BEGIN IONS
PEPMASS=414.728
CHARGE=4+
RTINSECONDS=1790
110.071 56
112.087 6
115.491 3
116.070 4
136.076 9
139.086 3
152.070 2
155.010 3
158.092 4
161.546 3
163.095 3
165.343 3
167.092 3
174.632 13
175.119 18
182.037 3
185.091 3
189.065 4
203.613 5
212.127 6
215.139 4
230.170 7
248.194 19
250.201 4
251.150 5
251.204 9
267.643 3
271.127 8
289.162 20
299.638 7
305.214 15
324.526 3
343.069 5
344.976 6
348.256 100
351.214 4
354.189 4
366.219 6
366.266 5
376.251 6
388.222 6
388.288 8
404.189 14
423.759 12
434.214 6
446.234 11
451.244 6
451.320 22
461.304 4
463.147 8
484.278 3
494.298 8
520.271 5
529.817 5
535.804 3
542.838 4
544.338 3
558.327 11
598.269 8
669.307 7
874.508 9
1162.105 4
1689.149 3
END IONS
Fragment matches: y1 +R (175.12) | y2 +N (289.16) | y3 +D (404.19) | y4^2 +H (271.13) | y5 +G (598.27) | y5^2 (299.64) | y6 +A (669.31) | b1 +[TMTpro]-A (376.25) | b5^2 (388.22) | b6 +V (874.51) | b7^2 +L (494.30) | b8^2 +A (529.82) | b9^2 +G (558.33) | y1-17 (158.09) | a1 (348.26) | imm. H (110.07) | imm. R-17 (112.09) | cleaved tag (305.21)
Rank 1: [TMTpro]-ADRAGVLAGHDNR
Chance of being right: 99%
Alternatives: n/a
Modifications: a TMTpro tag on the N-terminus; Molecular formula: C62[13C]7H115N23[15N]2O22; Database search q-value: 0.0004; Precursor neutral mass: 1654.883 Da

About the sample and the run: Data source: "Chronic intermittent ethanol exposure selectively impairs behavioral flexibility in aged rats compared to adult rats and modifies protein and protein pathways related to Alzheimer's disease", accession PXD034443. Sample species: Rattus norvegicus. Protease used: trypsin. Recorded on Q Exactive HF.